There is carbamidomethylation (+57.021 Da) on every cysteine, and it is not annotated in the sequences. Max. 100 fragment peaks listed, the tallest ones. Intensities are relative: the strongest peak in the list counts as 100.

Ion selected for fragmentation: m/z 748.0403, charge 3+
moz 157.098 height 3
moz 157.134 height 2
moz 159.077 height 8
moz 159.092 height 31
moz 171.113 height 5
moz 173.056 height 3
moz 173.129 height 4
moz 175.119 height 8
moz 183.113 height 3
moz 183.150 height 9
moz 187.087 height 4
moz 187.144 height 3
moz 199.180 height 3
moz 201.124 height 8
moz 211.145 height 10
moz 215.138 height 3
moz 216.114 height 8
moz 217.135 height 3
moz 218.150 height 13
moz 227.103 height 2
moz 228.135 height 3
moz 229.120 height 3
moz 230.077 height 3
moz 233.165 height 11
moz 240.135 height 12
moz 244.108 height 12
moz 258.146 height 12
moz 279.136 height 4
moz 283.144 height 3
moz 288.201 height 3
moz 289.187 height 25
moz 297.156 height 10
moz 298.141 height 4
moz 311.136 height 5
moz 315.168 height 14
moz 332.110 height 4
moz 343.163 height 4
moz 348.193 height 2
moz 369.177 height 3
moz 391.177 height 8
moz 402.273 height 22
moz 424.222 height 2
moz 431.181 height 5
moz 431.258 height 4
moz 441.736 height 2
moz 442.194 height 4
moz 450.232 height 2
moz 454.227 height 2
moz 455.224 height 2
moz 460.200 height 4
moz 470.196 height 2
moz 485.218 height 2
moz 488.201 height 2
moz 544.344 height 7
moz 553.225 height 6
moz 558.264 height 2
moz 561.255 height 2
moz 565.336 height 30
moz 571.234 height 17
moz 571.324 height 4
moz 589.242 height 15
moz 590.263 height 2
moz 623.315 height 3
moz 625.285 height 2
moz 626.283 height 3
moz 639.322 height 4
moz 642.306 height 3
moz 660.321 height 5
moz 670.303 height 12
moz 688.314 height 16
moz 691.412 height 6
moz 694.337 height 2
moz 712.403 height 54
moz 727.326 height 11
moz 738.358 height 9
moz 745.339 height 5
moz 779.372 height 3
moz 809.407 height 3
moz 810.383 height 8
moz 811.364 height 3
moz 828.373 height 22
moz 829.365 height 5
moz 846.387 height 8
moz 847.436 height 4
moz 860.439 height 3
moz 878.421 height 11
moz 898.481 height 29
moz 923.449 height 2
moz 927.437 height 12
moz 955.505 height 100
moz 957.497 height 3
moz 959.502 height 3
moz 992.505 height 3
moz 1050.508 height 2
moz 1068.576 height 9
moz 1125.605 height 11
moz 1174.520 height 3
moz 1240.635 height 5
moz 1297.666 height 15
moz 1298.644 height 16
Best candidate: TGVSDEVGTVGN(deam)GLGWFYLAAK (very high, 99%)
Mods: deamidation on N12 | Bond coverage: 18 of 21 | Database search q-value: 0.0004 | Protein: Glycosyl transferase family 1 domain-containing protein (SMACR_05699, A0A8S8ZNX9) | Residues: 803-824 | Protein's organism: Sordaria macrospora | Observed mass: 2241.099 Da
Marked peaks: 218.150 is y2; 289.187 is y3; 402.273 is y4; 565.336 is y5; 712.403 is y6; 898.481 is y7; 955.505 is y8; 1068.576 is y9; 1125.605 is y10; 1240.635 is y11; 1297.666 is y12; 159.077 is b2; 258.146 is b3; 460.200 is b5; 589.242 is b6; 688.314 is b7; 745.339 is b8; 846.387 is b9; 1174.520 is b13; 201.124 is y2-NH3; 348.193 is y6-NH3²⁺; 240.135 is b3-H2O; 442.194 is b5-H2O; 571.234 is b6-H2O; 670.303 is b7-H2O; 727.326 is b8-H2O; 828.373 is b9-H2O; 927.437 is b10-H2O; 561.255 is a6; 660.321 is a7; 157.098 is internal-GV; 171.113 is internal-GL; 173.056 is internal-GN(deam); 216.114 is internal-GW-CO; 228.135 is internal-GLG; 229.120 is internal-EV; 230.077 is internal-GN(deam)G; 244.108 is internal-GW; 315.168 is internal-GTVG; 332.110 is internal-SDE; 343.163 is internal-GN(deam)GL; 391.177 is internal-GWF; 424.222 is internal-FYL; 431.181 is internal-VSDE; 159.092 is imm. W

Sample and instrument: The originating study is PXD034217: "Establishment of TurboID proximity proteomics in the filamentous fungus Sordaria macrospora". Organism: Sordaria macrospora. Experimental condition: material: mycelium; medium: Sordaria Westergaard's medium with 50 nM biotin and 40 mg/L arginine; time: 4 days growth; treatment: biotin boost 10 µM, 30 min; extract: biotin affinity purification (Strep-Tactin). Proteolysis: trypsin. Mass spectrometer used: Q Exactive HF. Note that fragments of known charge are reported as if singly charged.